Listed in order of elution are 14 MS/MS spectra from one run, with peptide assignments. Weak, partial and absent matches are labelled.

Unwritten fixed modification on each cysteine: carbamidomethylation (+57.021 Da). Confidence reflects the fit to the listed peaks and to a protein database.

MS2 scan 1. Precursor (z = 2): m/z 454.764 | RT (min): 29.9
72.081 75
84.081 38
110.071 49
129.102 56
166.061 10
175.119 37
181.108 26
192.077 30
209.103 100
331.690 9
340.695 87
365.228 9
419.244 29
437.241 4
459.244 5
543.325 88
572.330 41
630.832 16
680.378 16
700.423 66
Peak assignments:
175.119  y1
459.244  y3
572.330  y4
700.423  y5
419.244  y6^2
209.103  b2
181.108  a2
84.081  Imm-K-NH3
110.071  Imm-H
Putative peptide: AHKLFHR
Posterior probability: 95%

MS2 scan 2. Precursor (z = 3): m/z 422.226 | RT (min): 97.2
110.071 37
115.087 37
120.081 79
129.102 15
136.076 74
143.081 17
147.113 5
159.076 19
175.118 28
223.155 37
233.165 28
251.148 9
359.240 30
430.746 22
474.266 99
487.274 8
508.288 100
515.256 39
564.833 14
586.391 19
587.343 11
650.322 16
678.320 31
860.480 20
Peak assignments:
175.118  y1
359.240  y3
474.266  y4
515.256  b4
678.320  b5
650.322  a5
136.076  Imm-Y
Putative peptide: ERTQYLDALR
Posterior probability: 95%

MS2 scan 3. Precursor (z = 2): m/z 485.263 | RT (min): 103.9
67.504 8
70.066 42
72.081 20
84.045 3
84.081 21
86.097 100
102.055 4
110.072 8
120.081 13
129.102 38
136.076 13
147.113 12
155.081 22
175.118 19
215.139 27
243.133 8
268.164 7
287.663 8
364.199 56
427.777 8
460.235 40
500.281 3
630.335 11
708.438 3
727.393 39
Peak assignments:
175.118  y1
460.235  y4
630.335  y6
727.393  y7
364.199  y7^2
243.133  b2
215.139  a2
155.081  int(PG)
268.164  int(PGL)
70.066  Imm-P
84.045  Imm-E-H2O
86.097  Imm-L/I
102.055  Imm-E
Putative peptide: LEPGLPMGR
Posterior probability: 55%
Also possible: LEPGIPMGR 20%
Mass alone cannot separate the I and L versions.

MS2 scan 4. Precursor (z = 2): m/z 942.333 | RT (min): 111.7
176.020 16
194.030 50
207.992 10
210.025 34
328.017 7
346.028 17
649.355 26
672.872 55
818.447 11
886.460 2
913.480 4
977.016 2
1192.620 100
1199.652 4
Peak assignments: nothing assigned
Putative peptide: no confident match

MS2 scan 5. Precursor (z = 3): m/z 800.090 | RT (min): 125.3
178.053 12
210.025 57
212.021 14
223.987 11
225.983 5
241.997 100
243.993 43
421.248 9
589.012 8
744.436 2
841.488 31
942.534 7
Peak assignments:
744.436  y7
841.488  y8
421.248  y8^2
942.534  y9
Putative peptide: ALDAQQAKVDDTSLTPSAQVLAR
Posterior probability: 60%

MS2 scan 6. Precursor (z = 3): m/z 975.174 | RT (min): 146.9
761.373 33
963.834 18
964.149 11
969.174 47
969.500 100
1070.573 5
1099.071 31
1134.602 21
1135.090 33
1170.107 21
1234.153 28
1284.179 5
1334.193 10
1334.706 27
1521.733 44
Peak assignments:
1070.573  y21^2
1099.071  y22^2
1134.602  y23^2
1170.107  y24^2
1234.153  y25^2
1334.193  y27^2
969.174  p-H2O^3
969.500  p-NH3^3
1334.706  y27^2 M+1
Putative peptide: QQTVQAAGPSHNIGAGFLGTGTTLADVRR
Posterior probability: 60%

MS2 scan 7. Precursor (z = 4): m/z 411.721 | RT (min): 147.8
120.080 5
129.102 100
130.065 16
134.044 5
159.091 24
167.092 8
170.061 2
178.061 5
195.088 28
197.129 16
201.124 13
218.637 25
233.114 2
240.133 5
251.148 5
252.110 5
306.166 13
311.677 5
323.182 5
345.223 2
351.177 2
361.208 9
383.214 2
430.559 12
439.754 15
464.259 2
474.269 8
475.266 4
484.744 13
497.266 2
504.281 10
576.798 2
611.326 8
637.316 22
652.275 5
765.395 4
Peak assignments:
134.044  y1
233.114  y2
361.208  y3
637.316  y5
383.214  y6^2
439.754  y7^2
497.266  y8^2
765.395  y13^2
464.259  b5
252.110  int(GHG)
351.177  int(GHGV)
504.281  int(DLKF)
120.080  Imm-F
159.091  Imm-W
Putative peptide: LGHGVWDLKFEKVD isolated at M+1
Posterior probability: 90%

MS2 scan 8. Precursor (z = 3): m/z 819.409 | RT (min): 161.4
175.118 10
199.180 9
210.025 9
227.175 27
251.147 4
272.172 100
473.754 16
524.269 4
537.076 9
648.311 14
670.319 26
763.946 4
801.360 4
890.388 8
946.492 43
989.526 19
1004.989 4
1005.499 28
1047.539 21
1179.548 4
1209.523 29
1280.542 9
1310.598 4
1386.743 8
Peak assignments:
946.492  y8
473.754  y8^2
1047.539  y9
524.269  y9^2
1179.548  b12
1310.598  b13
Putative peptide: ADILVEHGAADSMVTPQQVEAFK
Posterior probability: 60%

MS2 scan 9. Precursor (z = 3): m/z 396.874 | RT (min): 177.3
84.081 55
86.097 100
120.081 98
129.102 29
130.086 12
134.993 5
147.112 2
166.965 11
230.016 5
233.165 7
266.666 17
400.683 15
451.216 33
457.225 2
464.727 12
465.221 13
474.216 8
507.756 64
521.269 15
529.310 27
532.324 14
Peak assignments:
532.324  y4
266.666  y4^2
86.097  Imm-L/I
120.081  Imm-F
Putative peptide: MPEAVEFPLR
Posterior probability: 25%

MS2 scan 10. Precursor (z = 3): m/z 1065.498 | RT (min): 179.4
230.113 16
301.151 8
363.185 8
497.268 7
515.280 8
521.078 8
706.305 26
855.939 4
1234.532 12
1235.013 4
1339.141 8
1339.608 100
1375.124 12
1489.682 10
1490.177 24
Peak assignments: nothing assigned
Putative peptide: none found

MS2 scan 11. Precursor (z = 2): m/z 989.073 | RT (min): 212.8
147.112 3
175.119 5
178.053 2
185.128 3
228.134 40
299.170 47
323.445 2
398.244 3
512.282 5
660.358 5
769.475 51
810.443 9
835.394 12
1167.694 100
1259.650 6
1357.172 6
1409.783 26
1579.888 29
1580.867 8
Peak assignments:
147.112  y1
769.475  y7
1167.694  y11
1409.783  y14
1579.888  y16
228.134  b2
299.170  b3
398.244  b4
810.443  b9
185.128  int(LA)
Putative peptide: NLAVGLGNAPSTIPVIEALK
Posterior probability: 65%
Also possible: NLAVGLGNAPSTIPVLEALK 25%
Mass alone cannot separate the I and L versions.

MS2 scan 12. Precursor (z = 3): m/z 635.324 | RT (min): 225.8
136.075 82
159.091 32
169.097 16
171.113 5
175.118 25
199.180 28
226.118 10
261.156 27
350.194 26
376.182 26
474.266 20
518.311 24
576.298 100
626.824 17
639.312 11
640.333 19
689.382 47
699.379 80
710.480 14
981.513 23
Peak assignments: nothing assigned
Putative peptide: none found

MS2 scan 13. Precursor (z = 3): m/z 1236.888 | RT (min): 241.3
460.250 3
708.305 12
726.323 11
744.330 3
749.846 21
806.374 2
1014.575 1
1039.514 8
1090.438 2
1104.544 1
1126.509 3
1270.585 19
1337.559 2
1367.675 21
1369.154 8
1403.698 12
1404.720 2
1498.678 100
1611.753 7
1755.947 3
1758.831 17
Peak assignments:
460.250  y4
1039.514  y9
1270.585  y12
1498.678  y14
749.846  y14^2
1611.753  y15
806.374  y15^2
1758.831  y16
744.330  b7
1337.559  b12
726.323  b7-H2O
Putative peptide: STPNSWAPMSYDPAMNTVFLPMGSSSTDIYGVER
Posterior probability: 90%

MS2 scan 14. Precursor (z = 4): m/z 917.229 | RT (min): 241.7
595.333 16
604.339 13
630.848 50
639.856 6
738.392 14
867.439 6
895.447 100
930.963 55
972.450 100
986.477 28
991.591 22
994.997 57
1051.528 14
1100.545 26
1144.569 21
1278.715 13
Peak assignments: nothing assigned
Putative peptide: unassigned

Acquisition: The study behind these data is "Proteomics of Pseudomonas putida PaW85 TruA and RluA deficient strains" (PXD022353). Taxonomy: Pseudomonas putida KT2440. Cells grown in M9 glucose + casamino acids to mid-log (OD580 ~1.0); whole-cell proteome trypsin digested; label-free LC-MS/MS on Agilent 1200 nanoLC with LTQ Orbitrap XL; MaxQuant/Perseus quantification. Conditions of this sample: strain: PaW85 (KT2440 isogenic); material: whole cells; genotype: truA deletion; medium: M9 glucose + casamino acids; time: mid-log phase. The proteins were cleaved with trypsin. The mass spectrometer used for acquisition was LTQ Orbitrap XL.